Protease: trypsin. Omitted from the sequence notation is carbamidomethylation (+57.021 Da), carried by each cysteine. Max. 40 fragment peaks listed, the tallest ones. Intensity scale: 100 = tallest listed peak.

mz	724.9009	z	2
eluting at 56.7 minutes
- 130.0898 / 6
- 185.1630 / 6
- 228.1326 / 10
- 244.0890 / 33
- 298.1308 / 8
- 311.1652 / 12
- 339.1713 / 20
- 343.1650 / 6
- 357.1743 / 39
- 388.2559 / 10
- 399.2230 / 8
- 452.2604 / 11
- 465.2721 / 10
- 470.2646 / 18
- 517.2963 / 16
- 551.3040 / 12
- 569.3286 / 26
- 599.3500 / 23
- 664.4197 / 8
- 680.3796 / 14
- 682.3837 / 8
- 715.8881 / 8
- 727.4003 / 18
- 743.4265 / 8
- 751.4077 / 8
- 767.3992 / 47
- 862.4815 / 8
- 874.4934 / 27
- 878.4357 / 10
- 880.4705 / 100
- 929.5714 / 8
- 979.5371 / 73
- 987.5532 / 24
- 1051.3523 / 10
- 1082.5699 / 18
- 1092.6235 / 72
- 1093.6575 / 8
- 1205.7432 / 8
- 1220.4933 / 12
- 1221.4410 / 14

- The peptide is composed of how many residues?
  12 residues.

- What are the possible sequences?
  - ENILVLSYEQLK (very high, 99%)

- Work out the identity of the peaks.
  y7 = 880.4705, y8 = 979.5371, y9 = 1092.6235, y6 = 767.3992, b3 = 357.1743, b2 = 244.0890, b5 = 569.3286, b3-18 = 339.1713, b4 = 470.2646, y4 = 517.2963, y5 = 680.3796, b5-18 = 551.3040, b4-18 = 452.2604, y3 = 388.2559, int(NI) = 228.1326, b6-18 = 664.4197, p-18^2 = 715.8881, b7-18 = 751.4077, y7-18 = 862.4815, y10 = 1205.7432, y1-17 = 130.0898

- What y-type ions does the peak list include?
  y3, y4, y5, y6, y7, y8, y9 and y10.